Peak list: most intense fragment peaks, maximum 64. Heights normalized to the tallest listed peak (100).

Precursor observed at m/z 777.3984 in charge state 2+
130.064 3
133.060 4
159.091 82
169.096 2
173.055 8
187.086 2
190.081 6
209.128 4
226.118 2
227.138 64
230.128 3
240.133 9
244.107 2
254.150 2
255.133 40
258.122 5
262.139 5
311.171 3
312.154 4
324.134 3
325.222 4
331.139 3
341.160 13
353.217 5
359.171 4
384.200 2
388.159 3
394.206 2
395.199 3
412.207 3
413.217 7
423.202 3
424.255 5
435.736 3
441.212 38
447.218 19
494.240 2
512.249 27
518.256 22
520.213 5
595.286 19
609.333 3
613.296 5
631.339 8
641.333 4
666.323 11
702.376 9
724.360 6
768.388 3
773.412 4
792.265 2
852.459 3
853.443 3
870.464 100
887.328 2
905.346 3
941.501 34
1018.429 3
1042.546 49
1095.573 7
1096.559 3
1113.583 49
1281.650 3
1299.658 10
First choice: (+26.02)-DLWATAPAAIAGQDK - strong
Matched intensity: 89%
Backbone bonds with an ion: 11 of 14
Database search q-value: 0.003
Protein match: S-layer protein (slp, Q6M088)
Position in protein: 103-117
Observed mass: 1552.782 Da
Order not fixed by the main ion series: D1-L2, G12-Q13, D14-K15
Annotation:
159.09: immonium W
169.10: internal AP
227.14: a2+
230.13: internal WA-CO
240.13: internal APA
255.13: b2+
258.12: internal WA
262.14: y2+
311.17: internal APAA
341.16: internal WAT-H2O
353.22: internal PAAI
359.17: internal WAT
413.22: a3+
423.20: b3-H2O+
424.26: internal PAAIA
435.74: y9++
441.21: b3+
447.22: y4+
494.24: b4-H2O+
512.25: b4+
518.26: y5+
595.29: b5-H2O+
613.30: b5+
631.34: y6+
641.33: y13-H2O++
666.32: b6-H2O+
702.38: y7+
768.39: precursor-H2O++
773.41: y8+
852.46: y9-H2O+
853.44: y9-NH3+
870.46: y9+
941.50: y10+
1042.55: y11+
1095.57: y12-H2O+
1096.56: y12-NH3+
1113.58: y12+
1281.65: y13-H2O+
1299.66: y13+

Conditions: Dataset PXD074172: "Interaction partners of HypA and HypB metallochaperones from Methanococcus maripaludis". This sample is of Methanococcus maripaludis origin. The sample was digested using trypsin. The experiment used Orbitrap Fusion Lumos as its mass spectrometer.